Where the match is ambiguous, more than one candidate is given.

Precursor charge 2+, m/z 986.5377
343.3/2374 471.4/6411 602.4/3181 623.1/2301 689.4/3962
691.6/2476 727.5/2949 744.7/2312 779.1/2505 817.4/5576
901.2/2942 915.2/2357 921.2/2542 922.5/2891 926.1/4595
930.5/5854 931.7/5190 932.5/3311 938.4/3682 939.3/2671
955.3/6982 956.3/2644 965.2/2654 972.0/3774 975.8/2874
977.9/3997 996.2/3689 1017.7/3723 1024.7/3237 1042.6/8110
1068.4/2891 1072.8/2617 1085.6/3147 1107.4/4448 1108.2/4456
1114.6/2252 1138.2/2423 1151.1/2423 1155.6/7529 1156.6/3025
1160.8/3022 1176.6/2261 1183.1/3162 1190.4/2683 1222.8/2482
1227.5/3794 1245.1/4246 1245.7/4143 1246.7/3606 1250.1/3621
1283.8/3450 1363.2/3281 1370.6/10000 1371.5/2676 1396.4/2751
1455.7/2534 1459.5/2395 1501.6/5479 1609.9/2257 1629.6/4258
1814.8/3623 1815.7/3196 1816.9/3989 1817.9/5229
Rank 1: [TMT6plex]-LQMSQLSC[Nethylmaleimide]PITALGR
Estimated confidence: 0.99
Chemical formula: C82[13C]4H147N22[15N]O25S2; Calculated monoisotopic mass: 1971.0484 Da; Matched intensity: 45%; Bonds covered: 9 of 14; Order taken from the database: P9-I10, T11-R15
Fragment ions: 343.3: b1, 471.4: b2, 602.4: b3, 689.4: b4, 727.5: y7, 817.4: b5, 930.5: b6, 955.3: y8, 956.3: y8 M+1, 977.9: precursor-18^2, 1017.7: b7, 1042.6: y9, 1155.6: y10, 1156.6: y10 M+1, 1245.7: b8, 1246.7: b8 M+1, 1283.8: y11, 1370.6: y12, 1371.5: y12 M+1, 1455.7: b10, 1501.6: y13, 1609.9: b12-18, 1629.6: y14

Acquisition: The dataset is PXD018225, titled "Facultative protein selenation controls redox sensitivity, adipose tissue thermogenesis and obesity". Sample species: Mus musculus. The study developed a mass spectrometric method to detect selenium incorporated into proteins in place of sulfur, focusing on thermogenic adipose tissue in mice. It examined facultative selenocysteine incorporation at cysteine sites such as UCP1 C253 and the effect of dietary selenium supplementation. Digestion was done with trypsin. These are CID spectra acquired on LTQ Orbitrap Velos. The fragment scans are low resolution (about ±0.5 m/z).